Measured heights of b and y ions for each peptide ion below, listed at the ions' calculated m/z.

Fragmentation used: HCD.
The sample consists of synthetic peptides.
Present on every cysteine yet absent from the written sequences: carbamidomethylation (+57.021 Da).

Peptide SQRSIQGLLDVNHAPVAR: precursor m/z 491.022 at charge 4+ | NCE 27
175.12/4 <y1> | 216.10/4 <b2>
230.12/4 <b4 2+> | 286.66/4 <b5 2+>
325.69/4 <y6 2+> | 350.69/10 <b6 2+>
364.54/5 <y10 3+> | 372.20/2 <b3>
379.20/7 <b7 2+> | 382.71/6 <y7 2+>
432.25/13 <y8 2+> | 435.74/6 <b8 2+>
442.28/25 <y4> | 459.23/10 <b4>
463.92/3 <y13 3+> | 489.76/46 <y9 2+>
492.29/2 <b9 2+> | 513.31/15 <y5>
546.30/76 <y10 2+> | 572.32/26 <b5>
582.66/20 <y16 3+> | 602.84/14 <y11 2+>
625.35/5 <y17 3+> | 631.35/100 <y12 2+>
650.37/8 <y6> | 656.35/1 <b12 2+>
695.38/12 <y13 2+> | 700.37/9 <b6>
757.40/19 <b7> | 764.42/7 <y7>
863.48/2 <y8> | 870.48/7 <b8>
978.51/3 <y9>

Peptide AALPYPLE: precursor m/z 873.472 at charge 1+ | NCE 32
148.06/1 <y1> | 256.17/5 <b3>
261.14/4 <y2> | 353.22/11 <b4>
358.20/100 <y3> | 516.28/3 <b5>
521.26/11 <y4> | 613.33/2 <b6>
618.31/21 <y5> | 731.40/4 <y6>

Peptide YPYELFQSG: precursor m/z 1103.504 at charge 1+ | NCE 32
261.12/74 <b2> | 291.13/9 <y3>
424.19/28 <b3> | 438.20/4 <y4>
553.23/100 <b4> | 666.31/42 <b5>
680.33/2 <y6> | 813.38/18 <b6>
940.44/5 <y8> | 941.44/11 <b7>
1028.47/2 <b8>

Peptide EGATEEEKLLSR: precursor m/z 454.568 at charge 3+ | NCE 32
175.12/21 <y1> | 187.07/7 <b2>
244.66/2 <y4 2+> | 258.11/1 <b3>
262.15/48 <y2> | 308.71/19 <y5 2+>
373.23/11 <y6 2+> | 375.24/100 <y3>
437.75/27 <y7 2+> | 488.32/98 <y4>
502.27/63 <y8 2+> | 552.80/100 <y9 2+>
588.32/26 <y10 2+> | 616.41/37 <y5>
616.83/19 <y11 2+> | 745.46/33 <y6>
874.50/26 <y7> | 1003.54/11 <y8>